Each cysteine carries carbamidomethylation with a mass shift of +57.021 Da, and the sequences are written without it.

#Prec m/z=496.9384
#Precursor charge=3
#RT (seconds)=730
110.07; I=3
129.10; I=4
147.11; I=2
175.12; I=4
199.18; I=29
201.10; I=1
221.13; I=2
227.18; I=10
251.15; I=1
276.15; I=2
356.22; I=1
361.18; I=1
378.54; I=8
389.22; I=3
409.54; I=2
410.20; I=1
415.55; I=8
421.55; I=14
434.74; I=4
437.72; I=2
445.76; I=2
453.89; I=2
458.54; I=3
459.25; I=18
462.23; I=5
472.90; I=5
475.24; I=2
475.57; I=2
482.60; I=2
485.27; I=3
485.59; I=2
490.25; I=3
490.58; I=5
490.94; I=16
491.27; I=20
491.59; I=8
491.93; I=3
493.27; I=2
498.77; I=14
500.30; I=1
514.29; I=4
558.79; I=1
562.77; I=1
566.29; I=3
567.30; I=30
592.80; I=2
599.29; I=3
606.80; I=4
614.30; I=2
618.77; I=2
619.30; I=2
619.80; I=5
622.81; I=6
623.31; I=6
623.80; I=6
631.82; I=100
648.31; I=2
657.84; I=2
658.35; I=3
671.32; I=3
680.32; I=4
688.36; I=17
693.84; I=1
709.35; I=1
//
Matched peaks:
- y1+, 175.12
- y3+, 361.18
- y4+, 462.23
- y5+, 599.29
- y7++, 434.74
- y8++, 498.77
- y9++, 567.30
- y9+++, 378.54
- y10++, 631.82
- y10+++, 421.55
- y11++, 688.36
- y11+++, 459.25
- b2+, 227.18
- b3+, 356.22
- b4+, 493.27
- b6++, 389.22
- b7++, 445.76
- b8++, 514.29
- b11++, 657.84
- y8-NH3++, 490.25
- y9-NH3++, 558.79
- y10-H2O++, 622.81
- y10-NH3++, 623.31
- a2+, 199.18
- prec-H2O+++, 490.94
- prec-NH3+++, 491.27
- int IH, 251.15
- imm(H), 110.07
- b11++ iso1, 658.35
First choice: LIEHQRIHTGER (prob. 0.99)
Modified residues: none | Molecular formula: C63H105N23O19 | Monoisotopic mass: 1487.7957 Da | Bond coverage: 10 of 11 | Observed mass: 1487.793 Da | Stretches of unproven order: G10-E11

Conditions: Sample details: run type: standard. These are HCD spectra. The sample consists of synthetic peptides.